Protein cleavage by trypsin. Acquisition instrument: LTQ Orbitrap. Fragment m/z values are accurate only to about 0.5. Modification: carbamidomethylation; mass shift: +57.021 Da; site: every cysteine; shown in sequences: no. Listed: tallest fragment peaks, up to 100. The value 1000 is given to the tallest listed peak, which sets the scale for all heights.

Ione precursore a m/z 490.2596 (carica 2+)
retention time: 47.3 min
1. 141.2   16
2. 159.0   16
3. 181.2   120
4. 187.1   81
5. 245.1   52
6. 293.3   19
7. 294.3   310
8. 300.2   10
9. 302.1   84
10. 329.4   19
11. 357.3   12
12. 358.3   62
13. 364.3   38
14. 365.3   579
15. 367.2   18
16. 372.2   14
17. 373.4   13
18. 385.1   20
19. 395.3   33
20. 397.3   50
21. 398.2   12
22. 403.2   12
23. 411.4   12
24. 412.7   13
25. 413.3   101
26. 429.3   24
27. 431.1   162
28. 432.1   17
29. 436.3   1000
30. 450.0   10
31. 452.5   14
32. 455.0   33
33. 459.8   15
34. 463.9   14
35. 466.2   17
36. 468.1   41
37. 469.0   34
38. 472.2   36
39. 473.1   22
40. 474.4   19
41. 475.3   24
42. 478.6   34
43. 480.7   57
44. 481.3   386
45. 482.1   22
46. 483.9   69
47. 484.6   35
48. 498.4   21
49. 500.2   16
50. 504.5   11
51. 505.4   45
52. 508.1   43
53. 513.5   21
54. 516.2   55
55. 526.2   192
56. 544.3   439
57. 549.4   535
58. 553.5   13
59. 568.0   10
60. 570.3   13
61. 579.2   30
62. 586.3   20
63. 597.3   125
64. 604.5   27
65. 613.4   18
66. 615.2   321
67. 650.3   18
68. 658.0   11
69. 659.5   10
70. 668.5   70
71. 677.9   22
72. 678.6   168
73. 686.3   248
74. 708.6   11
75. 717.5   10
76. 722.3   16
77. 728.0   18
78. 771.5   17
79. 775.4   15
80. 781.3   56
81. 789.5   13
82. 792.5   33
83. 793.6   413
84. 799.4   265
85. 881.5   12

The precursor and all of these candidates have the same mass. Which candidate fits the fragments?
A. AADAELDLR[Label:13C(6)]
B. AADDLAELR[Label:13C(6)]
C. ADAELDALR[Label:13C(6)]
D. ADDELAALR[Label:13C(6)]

D fits best.

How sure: very high
Identified fragments:
y4: 436.3
y3: 365.3
y5: 549.4
b5: 544.3
y7: 793.6
precursor-H2O++: 481.3
b6: 615.2
y2: 294.3
b8: 799.4
b7: 686.3
b5-H2O: 526.2
y6: 678.6
b4: 431.1
b6-H2O: 597.3
y1: 181.2
b4-H2O: 413.3
b3: 302.1
b2: 187.1
b8-H2O: 781.3
y7++: 397.3
b4 iso1: 432.1